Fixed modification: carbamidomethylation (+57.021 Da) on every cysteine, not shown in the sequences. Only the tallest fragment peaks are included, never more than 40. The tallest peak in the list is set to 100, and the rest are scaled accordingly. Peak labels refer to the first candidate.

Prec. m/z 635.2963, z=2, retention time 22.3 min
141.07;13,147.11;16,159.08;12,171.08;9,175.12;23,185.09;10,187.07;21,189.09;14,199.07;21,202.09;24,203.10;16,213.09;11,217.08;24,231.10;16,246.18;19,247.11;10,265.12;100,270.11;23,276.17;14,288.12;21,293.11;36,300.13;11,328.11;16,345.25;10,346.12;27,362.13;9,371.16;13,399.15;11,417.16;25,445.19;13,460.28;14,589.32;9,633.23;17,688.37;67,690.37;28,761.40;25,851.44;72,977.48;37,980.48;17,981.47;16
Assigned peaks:
y1 147.11
y2 246.18
a2 265.12
internal SEA-H2O 270.11
internal SEA 288.12
b2 293.11
internal ESE-H2O 328.11
y3 345.25
internal ESE 346.12
b3-H2O 362.13
internal TEDV 445.19
y4 460.28
y5 589.32
y6 690.37
y7 761.40
y9 977.48
Candidate: YESEATEDVVK, 0.99
Modifications: none | Theoretical neutral mass: 1268.5772 Da | Mass error: +0.6 ppm | Matched intensity: 45% | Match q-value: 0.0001 | Protein match: Phosphoenolpyruvate carboxykinase (ATP) (MMYC01_209539, A0A175VS81) | Position in protein: 597-607 | Taxon: Madurella mycetomatis | Order not shown by the fragments: Y1-E2, S3-E4

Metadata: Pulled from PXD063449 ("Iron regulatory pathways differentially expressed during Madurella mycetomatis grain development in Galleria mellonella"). Species sampled: Madurella mycetomatis. Sample details: strain: MM55; material: mycelia; treatment: iron limitation; time: 7 days; medium: iron-deplete yeast nitrogen base with glucose and glutamine, pH 6.5; extract: SDS lysate, FASP tryptic digest. Proteolytic enzyme: trypsin. Measured on Q Exactive (HCD).